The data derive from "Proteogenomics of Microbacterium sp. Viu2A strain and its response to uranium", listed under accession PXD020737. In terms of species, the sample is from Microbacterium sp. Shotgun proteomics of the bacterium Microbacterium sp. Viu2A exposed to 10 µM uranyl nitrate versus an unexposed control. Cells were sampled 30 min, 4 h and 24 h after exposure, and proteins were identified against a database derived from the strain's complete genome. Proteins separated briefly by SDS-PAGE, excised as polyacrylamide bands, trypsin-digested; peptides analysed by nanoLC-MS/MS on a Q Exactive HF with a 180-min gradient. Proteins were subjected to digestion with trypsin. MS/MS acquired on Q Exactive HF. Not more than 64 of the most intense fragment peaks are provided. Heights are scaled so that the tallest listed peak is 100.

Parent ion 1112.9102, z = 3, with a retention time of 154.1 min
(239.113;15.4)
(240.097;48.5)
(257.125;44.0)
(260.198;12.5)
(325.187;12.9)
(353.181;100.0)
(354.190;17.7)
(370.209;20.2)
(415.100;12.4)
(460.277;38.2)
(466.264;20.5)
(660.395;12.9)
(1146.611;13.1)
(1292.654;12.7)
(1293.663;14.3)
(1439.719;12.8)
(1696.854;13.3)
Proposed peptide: QQLLETVAETDDALLEKFFGGEELTVAEIK
Confidence: 90%
Modifications: none | Formula: C149H238N34O52 | Bond coverage: 8 of 29 | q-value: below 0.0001 | Residues the ladder does not order: L4-L15, E16-K17, F19-L24, T25-V26, A27-E28, I29-K30
Labelled peaks: 260.20: y2 | 460.28: y4 | 660.40: y6 | 1292.65: y12 | 1439.72: y13 | 1696.85: y15 | 257.13: b2 | 370.21: b3 | 239.11: b2-H2O | 240.10: b2-NH3 | 353.18: b3-NH3 | 466.26: b4-NH3 | 1293.66: y12 isotope